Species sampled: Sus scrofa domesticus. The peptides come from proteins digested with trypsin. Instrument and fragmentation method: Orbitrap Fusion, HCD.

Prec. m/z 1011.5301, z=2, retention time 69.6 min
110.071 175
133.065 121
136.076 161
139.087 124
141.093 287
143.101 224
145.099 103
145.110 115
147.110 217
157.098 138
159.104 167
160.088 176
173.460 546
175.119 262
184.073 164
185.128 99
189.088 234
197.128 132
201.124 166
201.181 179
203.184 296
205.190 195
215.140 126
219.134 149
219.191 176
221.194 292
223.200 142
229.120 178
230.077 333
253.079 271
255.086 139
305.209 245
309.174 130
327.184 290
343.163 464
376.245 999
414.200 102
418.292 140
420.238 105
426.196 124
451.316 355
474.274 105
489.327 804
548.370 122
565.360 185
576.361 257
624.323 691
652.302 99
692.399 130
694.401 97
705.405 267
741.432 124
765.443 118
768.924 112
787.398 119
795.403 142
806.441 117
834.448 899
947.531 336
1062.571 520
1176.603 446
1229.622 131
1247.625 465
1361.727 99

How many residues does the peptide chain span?
Length: 16 residues.

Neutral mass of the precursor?
The expression (m/z − 1.00728) × 2 evaluates to 2021.046 Da.

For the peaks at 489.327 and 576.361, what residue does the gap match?
For a gap of 87.034, the match is serine (S), with residue mass 87.032.

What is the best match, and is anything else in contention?
(+304.21)-AISEELDNALNDITSL, almost certain, 99%

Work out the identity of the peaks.
376.245 b1, 834.448 b5, 489.327 b2, 1062.571 b7, 1247.625 b9, 1176.603 b8, 947.531 b6, 705.405 b4, 576.361 b3, 305.209 intact tag, 201.124 y2-H2O, 219.134 y2, 1229.622 b9-H2O, 548.370 a3

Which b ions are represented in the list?
b1, b2, b3, b4, b5, b6, b7, b8 and b9.